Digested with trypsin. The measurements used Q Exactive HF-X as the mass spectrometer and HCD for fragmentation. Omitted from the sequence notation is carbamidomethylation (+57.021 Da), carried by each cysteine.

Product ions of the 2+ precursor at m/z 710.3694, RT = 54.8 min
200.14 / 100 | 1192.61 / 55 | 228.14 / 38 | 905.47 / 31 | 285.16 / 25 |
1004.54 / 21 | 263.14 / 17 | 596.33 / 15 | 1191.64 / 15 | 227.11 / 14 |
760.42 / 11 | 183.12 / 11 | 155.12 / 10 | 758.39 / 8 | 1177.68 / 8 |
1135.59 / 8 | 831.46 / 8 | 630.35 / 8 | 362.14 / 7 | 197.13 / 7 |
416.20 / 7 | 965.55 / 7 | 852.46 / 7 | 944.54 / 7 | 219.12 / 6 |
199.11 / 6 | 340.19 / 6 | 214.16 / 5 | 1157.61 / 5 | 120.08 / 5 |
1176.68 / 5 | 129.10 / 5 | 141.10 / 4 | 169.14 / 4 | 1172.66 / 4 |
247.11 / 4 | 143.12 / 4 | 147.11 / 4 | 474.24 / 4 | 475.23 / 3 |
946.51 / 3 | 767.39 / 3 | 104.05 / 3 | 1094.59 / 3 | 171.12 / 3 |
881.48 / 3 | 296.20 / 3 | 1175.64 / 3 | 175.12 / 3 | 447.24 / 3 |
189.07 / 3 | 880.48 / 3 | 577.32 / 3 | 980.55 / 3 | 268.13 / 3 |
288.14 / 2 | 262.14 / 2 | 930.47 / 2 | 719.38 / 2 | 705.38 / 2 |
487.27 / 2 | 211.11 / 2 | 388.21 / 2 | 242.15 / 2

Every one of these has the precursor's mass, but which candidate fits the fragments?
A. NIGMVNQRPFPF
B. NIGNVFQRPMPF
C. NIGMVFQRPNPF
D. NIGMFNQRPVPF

C fits best.

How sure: 0.99
Peak annotations: 200.14 -> a2 | 1192.61 -> y10 | 228.14 -> b2 | 905.47 -> y7 | 285.16 -> b3 | 1004.54 -> y8 | 263.14 -> y2 | 1135.59 -> y9 | 630.35 -> y5 | 416.20 -> b4 | 1157.61 -> b10 | 120.08 -> imm F | 143.12 -> internal IG-CO | 474.24 -> y4 | 946.51 -> b8 | 104.05 -> imm M | 171.12 -> internal IG | 189.07 -> internal GM | 268.13 -> b3-NH3 | 288.14 -> internal GMV | 211.11 -> b2-NH3 | 388.21 -> a4